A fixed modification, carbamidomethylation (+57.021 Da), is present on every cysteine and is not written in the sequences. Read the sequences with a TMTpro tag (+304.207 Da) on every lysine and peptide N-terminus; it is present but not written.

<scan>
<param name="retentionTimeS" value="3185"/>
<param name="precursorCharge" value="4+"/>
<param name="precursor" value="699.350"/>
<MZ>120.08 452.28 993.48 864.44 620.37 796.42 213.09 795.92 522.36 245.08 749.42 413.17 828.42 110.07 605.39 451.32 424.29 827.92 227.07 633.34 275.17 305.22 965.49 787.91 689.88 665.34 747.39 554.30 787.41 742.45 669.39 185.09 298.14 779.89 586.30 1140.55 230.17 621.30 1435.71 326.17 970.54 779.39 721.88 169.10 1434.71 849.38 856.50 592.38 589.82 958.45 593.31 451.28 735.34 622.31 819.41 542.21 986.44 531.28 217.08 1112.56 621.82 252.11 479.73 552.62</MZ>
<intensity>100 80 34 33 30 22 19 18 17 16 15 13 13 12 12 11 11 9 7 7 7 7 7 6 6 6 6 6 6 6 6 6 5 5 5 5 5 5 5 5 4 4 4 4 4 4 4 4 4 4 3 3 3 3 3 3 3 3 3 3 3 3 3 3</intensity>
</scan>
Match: FPAEDEFPDLSAHNNHM[+15.9949]AK, confident
Mods: oxidation on M17
Elemental formula: C111[13C]14H186N28[15N]4O38S
Cleavages seen: 14 of 18
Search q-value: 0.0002
Source protein: Creatine kinase B-type (CKB, P12277)
Position in protein: 14-32
Organism: Homo sapiens
Order not fixed by the main ion series: P2-A3, H13-H16
Ion assignments: {"y1": 451.32, "y2": 522.36, "y3": 669.39, "y7²⁺": 586.30, "y8²⁺": 621.82, "y9²⁺": 665.34, "y10²⁺": 721.88, "y11²⁺": 779.39, "y12²⁺": 827.92, "b1": 452.28, "b3": 620.37, "b4": 749.42, "b5": 864.44, "b6": 993.48, "b7": 1140.55, "y3-CH4SO": 605.39, "y4-CH4SO": 742.45, "y5-CH4SO": 856.50, "y6-CH4SO": 970.54, "y7-CH4SO²⁺": 554.30, "y8-CH4SO²⁺": 589.82, "y9-CH4SO²⁺": 633.34, "y10-CH4SO²⁺": 689.88, "y11-CH4SO²⁺": 747.39, "y12-CH4SO²⁺": 795.92, "y12-NH3²⁺": 819.41, "a1": 424.29, "a3": 592.38, "a6": 965.49, "a7": 1112.56, "internal PA": 169.10, "internal PD-CO": 185.09, "internal PD": 213.09, "internal ED-CO": 217.08, "internal ED-H2O": 227.07, "internal ED": 245.08, "internal HN": 252.11, "internal PAE": 298.14, "internal PDL": 326.17, "internal PAED": 413.17, "internal PAEDE": 542.21, "internal PDLSAH": 621.30, "immonium H": 110.07, "immonium F": 120.08, "tag ion": 305.22, "y11²⁺ iso1": 779.89, "y12-CH4SO²⁺ iso1": 796.42, "y12²⁺ iso1": 828.42}

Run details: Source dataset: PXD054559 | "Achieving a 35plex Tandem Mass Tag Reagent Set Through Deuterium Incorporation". The sample material stems from Homo sapiens. Experimental condition: material: cells. The protein sample was treated with trypsin for digestion. Fragmentation: HCD.